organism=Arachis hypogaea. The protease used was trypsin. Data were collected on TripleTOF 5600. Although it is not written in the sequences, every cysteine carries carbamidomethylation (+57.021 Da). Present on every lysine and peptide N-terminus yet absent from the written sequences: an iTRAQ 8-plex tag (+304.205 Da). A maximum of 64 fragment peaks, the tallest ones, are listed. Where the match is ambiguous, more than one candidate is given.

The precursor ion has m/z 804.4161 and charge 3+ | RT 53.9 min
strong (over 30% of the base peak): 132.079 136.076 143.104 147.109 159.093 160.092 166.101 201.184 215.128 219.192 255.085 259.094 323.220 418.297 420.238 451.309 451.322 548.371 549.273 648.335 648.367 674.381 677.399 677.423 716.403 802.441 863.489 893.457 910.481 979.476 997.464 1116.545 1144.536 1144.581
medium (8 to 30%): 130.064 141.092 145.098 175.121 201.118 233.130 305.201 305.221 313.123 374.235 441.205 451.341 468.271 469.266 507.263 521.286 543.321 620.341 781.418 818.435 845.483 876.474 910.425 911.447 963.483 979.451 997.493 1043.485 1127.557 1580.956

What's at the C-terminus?
Lysine, i.e. K.

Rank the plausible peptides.
DEVFN(+0.98)SFYQLWPEK (fairly high, 95%)

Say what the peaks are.
y1+ 451.322, y3+ 677.423, y4+ 863.489, b1+ 420.238, b2+ 549.273, b6+ 997.464, b7+ 1144.536, y4-H2O+ 845.483, b6-H2O+ 979.476, a2+ 521.286, a7+ 1116.545, immonium Y 136.076, immonium W 159.093